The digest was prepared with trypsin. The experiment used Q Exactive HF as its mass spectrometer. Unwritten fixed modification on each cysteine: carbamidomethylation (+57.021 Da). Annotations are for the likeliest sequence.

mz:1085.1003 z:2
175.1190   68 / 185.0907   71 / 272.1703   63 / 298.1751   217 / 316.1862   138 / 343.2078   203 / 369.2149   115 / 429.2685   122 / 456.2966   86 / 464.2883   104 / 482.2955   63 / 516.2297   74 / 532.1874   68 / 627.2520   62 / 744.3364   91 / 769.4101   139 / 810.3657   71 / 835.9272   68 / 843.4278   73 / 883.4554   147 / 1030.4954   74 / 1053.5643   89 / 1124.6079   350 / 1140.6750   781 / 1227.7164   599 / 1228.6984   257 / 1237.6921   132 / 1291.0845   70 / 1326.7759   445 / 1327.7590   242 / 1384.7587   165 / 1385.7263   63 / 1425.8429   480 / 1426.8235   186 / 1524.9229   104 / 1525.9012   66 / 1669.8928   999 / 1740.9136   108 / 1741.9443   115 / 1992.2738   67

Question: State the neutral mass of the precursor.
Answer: 2168.186 Da, which is the difference m/z − 1.00728 multiplied by 2.

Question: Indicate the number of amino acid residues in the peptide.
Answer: It has 21 residues.

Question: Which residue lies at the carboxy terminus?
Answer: Arginine (R)

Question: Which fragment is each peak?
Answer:
175.1190 y1
185.0907 b2-H2O
272.1703 y2
298.1751 b3-H2O
316.1862 b3
343.2078 y3
369.2149 int LAPS
429.2685 b4
456.2966 y4
482.2955 b5-H2O
769.4101 y7
883.4554 y8
1124.6079 y11
1237.6921 y12
1384.7587 y13
1669.8928 y16
1740.9136 y17

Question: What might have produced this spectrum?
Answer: TTILAPSTFIGAINPSELAPR
Match confidence: 99%
Probably mixed in: LDESAEVVVSPPTLYLLPAR [z=2] - b5 516.2297, b7 744.3364, y10 1140.6750, y12 1326.7759, y13 1425.8429